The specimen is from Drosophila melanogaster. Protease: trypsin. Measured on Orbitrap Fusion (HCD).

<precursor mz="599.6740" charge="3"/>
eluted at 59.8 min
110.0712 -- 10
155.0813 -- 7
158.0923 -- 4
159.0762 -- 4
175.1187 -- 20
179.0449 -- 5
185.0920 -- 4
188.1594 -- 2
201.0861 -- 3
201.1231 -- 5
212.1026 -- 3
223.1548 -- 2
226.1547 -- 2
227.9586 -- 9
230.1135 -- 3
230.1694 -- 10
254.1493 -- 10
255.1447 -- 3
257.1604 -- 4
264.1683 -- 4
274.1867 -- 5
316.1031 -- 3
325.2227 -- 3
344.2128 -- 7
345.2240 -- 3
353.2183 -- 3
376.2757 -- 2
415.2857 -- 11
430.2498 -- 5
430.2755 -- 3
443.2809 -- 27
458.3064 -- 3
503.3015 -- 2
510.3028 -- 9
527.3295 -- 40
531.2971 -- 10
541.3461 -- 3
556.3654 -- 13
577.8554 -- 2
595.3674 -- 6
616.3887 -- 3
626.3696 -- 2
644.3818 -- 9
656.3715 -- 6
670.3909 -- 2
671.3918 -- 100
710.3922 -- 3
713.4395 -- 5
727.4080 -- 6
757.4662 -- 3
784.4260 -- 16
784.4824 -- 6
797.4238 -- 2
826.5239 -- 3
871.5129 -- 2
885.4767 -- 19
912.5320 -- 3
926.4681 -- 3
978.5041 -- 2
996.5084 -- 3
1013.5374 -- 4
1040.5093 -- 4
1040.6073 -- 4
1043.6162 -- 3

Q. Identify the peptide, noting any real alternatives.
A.
- [+229.1629]-GGVIDIQTGAEPGVVR	high

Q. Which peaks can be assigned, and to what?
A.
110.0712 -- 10 [unassigned]
155.0813 -- 7 [int(PG)]
158.0923 -- 4 [y1-NH3]
159.0762 -- 4 [int(TG)]
175.1187 -- 20 [y1]
179.0449 -- 5 [unassigned]
185.0920 -- 4 [unassigned]
188.1594 -- 2 [unassigned]
201.0861 -- 3 [int(AE)]
201.1231 -- 5 [unassigned]
212.1026 -- 3 [int(QT-H2O)]
223.1548 -- 2 [unassigned]
226.1547 -- 2 [unassigned]
227.9586 -- 9 [unassigned]
230.1135 -- 3 [int(QT)]
230.1694 -- 10 [intact tag]
254.1493 -- 10 [int(PGV)]
255.1447 -- 3 [unassigned]
257.1604 -- 4 [y2-NH3]
264.1683 -- 4 [y5 2+]
274.1867 -- 5 [y2]
316.1031 -- 3 [unassigned]
325.2227 -- 3 [unassigned]
344.2128 -- 7 [b2]
345.2240 -- 3 [unassigned]
353.2183 -- 3 [int(PGVV)]
376.2757 -- 2 [unassigned]
415.2857 -- 11 [a3]
430.2498 -- 5 [unassigned]
430.2755 -- 3 [y4]
443.2809 -- 27 [b3]
458.3064 -- 3 [unassigned]
503.3015 -- 2 [unassigned]
510.3028 -- 9 [y5-NH3]
527.3295 -- 40 [y5]
531.2971 -- 10 [unassigned]
541.3461 -- 3 [unassigned]
556.3654 -- 13 [b4]
577.8554 -- 2 [unassigned]
595.3674 -- 6 [unassigned]
616.3887 -- 3 [unassigned]
626.3696 -- 2 [unassigned]
644.3818 -- 9 [unassigned]
656.3715 -- 6 [y6]
670.3909 -- 2 [unassigned]
671.3918 -- 100 [b5]
710.3922 -- 3 [unassigned]
713.4395 -- 5 [unassigned]
727.4080 -- 6 [y7]
757.4662 -- 3 [unassigned]
784.4260 -- 16 [y8]
784.4824 -- 6 [b6]
797.4238 -- 2 [unassigned]
826.5239 -- 3 [unassigned]
871.5129 -- 2 [unassigned]
885.4767 -- 19 [y9]
912.5320 -- 3 [b7]
926.4681 -- 3 [unassigned]
978.5041 -- 2 [unassigned]
996.5084 -- 3 [y10-NH3]
1013.5374 -- 4 [y10]
1040.5093 -- 4 [unassigned]
1040.6073 -- 4 [unassigned]
1043.6162 -- 3 [unassigned]

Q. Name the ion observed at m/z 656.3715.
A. m/z: 656.3715 | Ion: y6 | Description: the last 6 residues (EPGVVR), charge 1+

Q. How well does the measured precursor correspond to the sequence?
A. Calculated m/z 599.6738 implies an error of +0.4 ppm.

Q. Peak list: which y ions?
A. y1, y2, y4, y5, y6, y7, y8, y9 and y10.